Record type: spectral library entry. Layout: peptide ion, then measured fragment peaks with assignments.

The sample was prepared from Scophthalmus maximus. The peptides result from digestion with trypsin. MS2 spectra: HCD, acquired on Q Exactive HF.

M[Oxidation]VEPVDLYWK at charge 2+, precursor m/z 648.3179
110.071 25
110.097 14
120.081 64
129.103 66 y_1-H2O
130.066 13
136.076 84 Y immonium
141.102 13
147.088 10
147.112 52 y_1
155.119 27
159.092 34 W immonium
169.098 12
169.133 15
175.118 28
183.114 17 b_2-CH4SO
197.128 21
199.180 26
201.124 14
204.134 15
213.158 12
215.139 14
217.139 12
219.116 91 a_2
220.178 10
225.958 20
225.982 15
226.116 11
227.175 16
247.112 46 b_2
251.068 16
272.173 20
274.188 14
289.137 11
298.176 19
312.156 32 b_3-CH4SO
333.193 23 y_2
351.205 25
376.153 32 b_3
410.732 24
434.242 13
445.249 16
452.249 23
497.256 13
503.267 11
520.280 16
549.202 14
549.301 89
580.298 14
609.346 18 y_4
630.361 62
633.815 13
651.334 18
729.375 12
743.066 13
749.398 38
809.370 12
820.461 46
880.431 60
920.486 100 y_7
965.516 14
1049.534 45 y_8
1129.560 13
1158.574 16
Probability: 0.95

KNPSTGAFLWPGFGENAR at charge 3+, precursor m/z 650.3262
110.071 12
120.081 30 F immonium
127.087 5 int(PG-CO)
129.102 14
130.065 7
130.086 5
132.081 5
136.076 10
147.113 10
155.081 10 int(PG)
157.133 4
159.092 86 W immonium
170.061 5
173.128 5
175.119 8 y_1
183.149 14
187.088 6
199.180 34
204.134 8
211.145 18
225.977 5
227.174 18
251.069 5
324.228 5
424.207 59 y_8²⁺
517.248 5 y_9²⁺
546.264 11 y_5
613.003 26
613.349 18
623.295 5
642.333 5
656.330 8 b_7
657.348 6
674.350 5
675.351 6
680.338 6
693.338 10 y_6
705.321 6
721.882 9
750.351 25 y_7
751.365 8
755.351 11
757.397 34
803.407 29 b_8
812.866 10
813.363 12
813.948 27
817.402 9
830.372 5 y_8-NH3
844.406 10
847.406 100 y_8
853.926 5 y_16²⁺
854.415 5
862.392 18
870.481 17
888.477 5
898.479 5 b_9-H2O
916.490 35 b_9
919.493 7
945.441 8
1033.488 8 y_9
1085.528 6
1102.574 13 b_10
1245.579 5
Probability: 0.99

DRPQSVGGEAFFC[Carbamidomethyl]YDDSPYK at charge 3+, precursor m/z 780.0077
110.831 3
120.081 100 F immonium
129.102 5 y_1-H2O
130.087 3 y_1-NH3
133.043 7 C(cam) immonium
136.075 8 Y immonium
147.113 9 y_1
165.103 4
187.071 3 int(GE)
191.118 5 int(AF-CO)
219.114 4 int(AF)
225.979 3
233.128 3 int(PY-CO)
244.093 7 int(GGE)
255.109 4 b_2-NH3
261.124 2 int(PY)
267.150 6
272.135 5 b_2
296.108 4
308.105 8 int(FC[Carbamidomethyl])
310.177 3 y_2
315.131 4 int(GGEA)
399.200 3 b_8²⁺
407.230 21 y_3
463.719 11 b_9²⁺
490.729 3 b_10-NH3²⁺
494.261 15 y_4
497.245 5 b_4
499.238 15 b_10²⁺
524.210 6 y_8²⁺
566.264 3 b_5-H2O
572.774 4 b_11²⁺
584.283 5 b_5
597.744 6 y_9²⁺
609.284 9 y_5
665.334 3 b_6-H2O
671.775 2
683.346 15 b_6
704.655 3
722.994 2
724.315 18 y_6
740.371 5 b_7
774.367 3
797.392 9 b_8
807.350 3
887.377 40 y_7
887.587 3
926.433 34 b_9
969.471 5 a_10
997.468 54 b_10
1030.406 2
1047.410 51 y_8
1049.401 8
1056.487 4
1116.547 8 a_11
1144.537 32 b_11
1194.477 38 y_9
1263.589 2
1291.618 10 b_12
1292.642 5
1341.536 10 y_10
1343.566 6
1412.592 4 y_11
1413.605 4 y_11 isotope
Probability: 0.99

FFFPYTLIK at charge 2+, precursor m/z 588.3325
120.081 100 F immonium
129.102 3 y_1-H2O
130.086 2 y_1-NH3
136.076 3 Y immonium
147.113 5 y_1
159.092 1
175.118 1
215.140 1 int(TL)
217.133 2 int(FP-CO)
225.966 1
229.155 1 y_4-NH3²⁺
233.129 2 int(PY-CO)
245.129 1 int(FP)
260.197 2 y_2
261.124 3 int(PY)
267.149 73 a_2
295.144 36 b_2
344.158 3 int(PYT-H2O)
362.170 7 int(PYT)
367.726 13 y_6²⁺
370.194 1
373.278 2 y_3
397.190 1
419.728 1
420.228 2
429.244 1
431.228 1
441.260 6 y_7²⁺
447.261 2
457.242 5
474.329 5 y_4
475.254 10 int(PYTL)
489.277 1
491.230 1
509.240 2 int(FPYT)
560.339 2
570.322 1
594.335 2
604.313 2
622.323 4
637.392 6 y_5
651.385 1
707.410 2
716.433 2 y_6-H2O
717.409 2
734.444 55 y_6
736.429 2
740.384 1
863.501 2 y_7-H2O
881.513 40 y_7
1028.581 6 y_8
Probability: 0.90